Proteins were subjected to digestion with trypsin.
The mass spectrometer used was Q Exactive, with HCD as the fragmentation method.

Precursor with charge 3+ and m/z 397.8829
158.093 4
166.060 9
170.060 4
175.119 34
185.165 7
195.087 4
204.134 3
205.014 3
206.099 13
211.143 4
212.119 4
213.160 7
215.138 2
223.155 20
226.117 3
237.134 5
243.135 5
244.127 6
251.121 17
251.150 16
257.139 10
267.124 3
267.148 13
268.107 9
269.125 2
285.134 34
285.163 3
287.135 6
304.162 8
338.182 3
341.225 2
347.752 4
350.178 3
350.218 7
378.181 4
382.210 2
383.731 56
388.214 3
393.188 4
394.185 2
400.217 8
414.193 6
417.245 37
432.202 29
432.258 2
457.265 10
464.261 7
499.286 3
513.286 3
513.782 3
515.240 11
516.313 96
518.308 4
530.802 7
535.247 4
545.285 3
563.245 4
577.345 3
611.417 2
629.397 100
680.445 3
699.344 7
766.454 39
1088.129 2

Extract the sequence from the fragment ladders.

The neutral mass of the precursor (m/z 397.8829, 3+) is 1190.627 Da.

From a start of water plus a proton (19.018), the y ions read from the C-terminal end:
y1 175.119: +156.101 = R
y2 304.162: +129.043 = E
y3 417.245: +113.083 = L/I
y4 516.313: +99.068 = V
y5 629.397: +113.084 = L/I
y6 766.454: +137.057 = H
Mass difference, last y ion to MH+: 425.18 = a stretch of undetermined residues

These steps get as far as [gap 425.18]HLVLER, leaving the gaps open. I and L are not distinguished.

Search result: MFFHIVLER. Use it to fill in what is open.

MFF weighs 425.177, for the gap of 425.18.
Whole peptide: calculated 1190.627 Da, measured 1190.627.

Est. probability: 99%
Fragment matches: {"y1-NH3": 158.093, "y1": 175.119, "int. IV-CO": 185.165, "int. IV": 213.160, "int. LE-CO": 215.138, "int. HI-CO": 223.155, "int. LE": 243.135, "a2": 251.121, "int. HI": 251.150, "int. FH-CO": 257.139, "int. FH": 285.134, "y2-NH3": 287.135, "y2": 304.162, "int. HIV": 350.218, "y6++": 383.731, "y3-NH3": 400.217, "y3": 417.245, "int. FFH": 432.202, "y7++": 457.265, "y4-NH3": 499.286, "y4": 516.313, "y8++": 530.802, "a4": 535.247, "int. FFHI": 545.285, "b4": 563.245, "y5": 629.397, "y6": 766.454}